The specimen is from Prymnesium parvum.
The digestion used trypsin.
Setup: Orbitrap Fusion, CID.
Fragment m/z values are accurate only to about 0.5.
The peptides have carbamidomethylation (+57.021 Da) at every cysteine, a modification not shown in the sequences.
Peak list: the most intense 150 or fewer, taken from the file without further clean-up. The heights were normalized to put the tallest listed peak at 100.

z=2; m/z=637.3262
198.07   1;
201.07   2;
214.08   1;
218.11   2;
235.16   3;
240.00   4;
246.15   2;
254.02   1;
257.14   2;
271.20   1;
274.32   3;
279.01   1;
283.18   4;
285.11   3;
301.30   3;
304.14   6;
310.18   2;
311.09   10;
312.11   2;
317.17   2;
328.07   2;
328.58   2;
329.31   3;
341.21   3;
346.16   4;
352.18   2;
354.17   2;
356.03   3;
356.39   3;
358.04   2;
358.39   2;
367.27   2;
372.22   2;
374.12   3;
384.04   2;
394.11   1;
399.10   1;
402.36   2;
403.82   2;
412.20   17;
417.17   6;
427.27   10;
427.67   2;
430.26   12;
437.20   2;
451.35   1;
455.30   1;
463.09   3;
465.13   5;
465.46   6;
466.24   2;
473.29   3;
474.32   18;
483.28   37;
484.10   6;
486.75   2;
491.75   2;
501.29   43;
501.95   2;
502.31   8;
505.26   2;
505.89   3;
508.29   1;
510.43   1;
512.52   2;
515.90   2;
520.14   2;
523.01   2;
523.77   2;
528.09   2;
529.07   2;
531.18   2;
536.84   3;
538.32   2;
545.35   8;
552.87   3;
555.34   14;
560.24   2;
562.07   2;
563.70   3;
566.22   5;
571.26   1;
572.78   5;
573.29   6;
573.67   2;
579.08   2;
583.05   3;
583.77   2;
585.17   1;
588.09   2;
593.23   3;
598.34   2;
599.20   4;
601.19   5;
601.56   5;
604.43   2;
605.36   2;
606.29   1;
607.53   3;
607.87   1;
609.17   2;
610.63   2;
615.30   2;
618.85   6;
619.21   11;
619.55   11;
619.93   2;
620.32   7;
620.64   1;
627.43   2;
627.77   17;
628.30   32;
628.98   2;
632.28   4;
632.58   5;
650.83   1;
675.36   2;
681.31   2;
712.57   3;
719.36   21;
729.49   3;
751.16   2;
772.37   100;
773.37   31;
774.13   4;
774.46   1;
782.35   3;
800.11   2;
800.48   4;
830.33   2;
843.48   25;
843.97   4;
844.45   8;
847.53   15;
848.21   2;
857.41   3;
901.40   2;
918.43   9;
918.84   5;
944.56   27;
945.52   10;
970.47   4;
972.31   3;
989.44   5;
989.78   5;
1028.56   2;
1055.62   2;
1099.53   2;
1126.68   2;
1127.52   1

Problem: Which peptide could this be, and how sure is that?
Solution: AAAAAAQSSAGLER, very strong, 99%

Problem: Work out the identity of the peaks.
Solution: 257.14 is a4; 285.11 is b4; 304.14 is y2; 427.27 is b6; 474.32 is y4; 538.32 is b7-NH3; 545.35 is y5; 555.34 is b7; 628.30 is precursor-H2O²⁺; 632.28 is y6; 719.36 is y7; 729.49 is b9; 782.35 is b10-H2O; 800.48 is b10; 847.53 is y8; 857.41 is b11; 918.43 is y9; 970.47 is b12

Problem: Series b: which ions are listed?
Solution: b4, b6, b7, b9, b10, b11 and b12.

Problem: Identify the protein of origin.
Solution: J domain-containing protein (AB1Y20_002611, A0AB34J9K7), residues 408 to 421.